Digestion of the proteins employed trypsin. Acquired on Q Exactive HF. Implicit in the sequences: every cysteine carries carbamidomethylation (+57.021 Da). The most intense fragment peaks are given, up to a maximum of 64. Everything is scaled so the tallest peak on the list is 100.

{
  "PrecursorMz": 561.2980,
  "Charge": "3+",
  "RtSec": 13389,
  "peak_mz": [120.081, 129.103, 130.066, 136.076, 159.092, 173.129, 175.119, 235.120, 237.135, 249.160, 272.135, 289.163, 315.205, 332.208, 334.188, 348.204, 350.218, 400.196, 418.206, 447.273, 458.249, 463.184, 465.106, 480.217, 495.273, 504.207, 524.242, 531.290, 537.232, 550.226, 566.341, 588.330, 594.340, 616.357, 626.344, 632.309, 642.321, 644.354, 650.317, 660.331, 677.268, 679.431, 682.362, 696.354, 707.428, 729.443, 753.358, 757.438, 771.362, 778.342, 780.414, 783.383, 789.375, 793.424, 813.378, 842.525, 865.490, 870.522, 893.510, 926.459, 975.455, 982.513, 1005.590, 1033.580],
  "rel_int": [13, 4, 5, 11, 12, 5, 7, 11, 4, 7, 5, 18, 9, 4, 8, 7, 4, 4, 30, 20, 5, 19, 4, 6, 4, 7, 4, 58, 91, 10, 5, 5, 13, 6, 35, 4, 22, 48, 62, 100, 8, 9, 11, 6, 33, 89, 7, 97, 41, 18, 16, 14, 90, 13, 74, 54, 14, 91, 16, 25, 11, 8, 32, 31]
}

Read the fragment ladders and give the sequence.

The precursor is at m/z 561.2980, its charge is 3+, and its neutral mass is 1680.872 Da.

y ions: C-terminus first, starting mass water plus a proton (19.018):
y1 175.119: +156.101 = R
y2 289.163: +114.044 = N
y3 418.206: +129.043 = E
y4 531.290: +113.084 = L/I
y5 660.331: +129.041 = E
y6 789.375: +129.044 = E
y7 975.455: +186.080 = W
From the final y ion to the full peptide (MH+): 706.42 = a stretch of undetermined residues

b series, N-terminal end first, starting from the mass of a proton (1.007):
b ion 348.204: +347.197 = a stretch of undetermined residues
b ion 447.273: +99.069 = V
b ion 707.428: +260.155 = tentatively F + L/I, order unknown
b ion 893.510: +186.082 = W

These singly charged ions give only part of the sequence: <347.197>V<260.155>WEELENR. Each L may be isoleucine.

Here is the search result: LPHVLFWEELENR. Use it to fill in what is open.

Gap 347.197 -> LPH (347.196)
Gap 260.155 -> LF (260.152)
Whole peptide: calculated 1680.862 Da, measured 1680.872.

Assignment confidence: near certain, 98%
Ion assignments:
  175.119 y1+
  289.163 y2+
  418.206 y3+
  531.290 y4+
  660.331 y5+
  789.375 y6+
  975.455 y7+
  348.204 b3+
  447.273 b4+
  707.428 b6+
  893.510 b7+
  272.135 y2-NH3+
  400.196 y3-H2O+
  642.321 y5-H2O+
  771.362 y6-H2O+
  679.431 a6+
  334.188 int(PHV)
  350.218 int(HVL)
  594.340 int(PHVLF)
  120.081 F immonium
  159.092 W immonium